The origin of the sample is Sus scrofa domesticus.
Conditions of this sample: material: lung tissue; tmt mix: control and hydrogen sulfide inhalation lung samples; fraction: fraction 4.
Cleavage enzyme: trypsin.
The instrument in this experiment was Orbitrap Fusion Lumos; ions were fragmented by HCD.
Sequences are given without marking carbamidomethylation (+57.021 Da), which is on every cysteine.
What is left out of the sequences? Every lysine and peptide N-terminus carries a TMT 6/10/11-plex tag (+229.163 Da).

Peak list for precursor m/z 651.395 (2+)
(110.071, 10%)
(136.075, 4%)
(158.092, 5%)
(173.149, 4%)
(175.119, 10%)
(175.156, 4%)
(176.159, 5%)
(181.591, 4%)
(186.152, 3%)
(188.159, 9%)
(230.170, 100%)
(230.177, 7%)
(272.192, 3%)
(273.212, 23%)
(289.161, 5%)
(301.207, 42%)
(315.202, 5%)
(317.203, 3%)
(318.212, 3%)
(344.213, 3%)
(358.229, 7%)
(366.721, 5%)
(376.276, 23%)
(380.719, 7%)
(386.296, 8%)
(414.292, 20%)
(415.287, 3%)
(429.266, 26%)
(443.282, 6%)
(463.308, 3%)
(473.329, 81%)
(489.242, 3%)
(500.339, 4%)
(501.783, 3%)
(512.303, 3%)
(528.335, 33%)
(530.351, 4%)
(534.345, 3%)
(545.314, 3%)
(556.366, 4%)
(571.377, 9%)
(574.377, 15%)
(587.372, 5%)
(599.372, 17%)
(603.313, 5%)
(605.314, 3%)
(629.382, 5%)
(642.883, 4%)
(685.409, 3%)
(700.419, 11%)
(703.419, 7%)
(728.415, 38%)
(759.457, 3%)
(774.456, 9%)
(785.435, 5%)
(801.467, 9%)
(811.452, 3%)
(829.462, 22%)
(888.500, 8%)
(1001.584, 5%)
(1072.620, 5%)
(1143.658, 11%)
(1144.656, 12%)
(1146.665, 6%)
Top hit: ALNAETPK - secure
Modifications: only the fixed ones
Formula: C52[13C]8H102N12[15N]2O17
Calculated mass: 1300.7756 Da
Share of listed intensity explained: 69%
Measured neutral mass: 1300.775 Da
Annotation: 230.170 = intact tag; 473.329 = y2; 301.207 = b1; 728.415 = b5; 528.335 = b3; 376.276 = y1; 273.212 = a1; 829.462 = b6; 414.292 = b2; 599.372 = b4; 574.377 = y3; 700.419 = a5; 801.467 = a6; 774.456 = y5; 571.377 = a4; 888.500 = y6; 386.296 = a2; 703.419 = y4; 1001.584 = y7; 500.339 = a3; 556.366 = y3-H2O; 642.883 = precursor-NH3++; 685.409 = y4-H2O; 811.452 = b6-H2O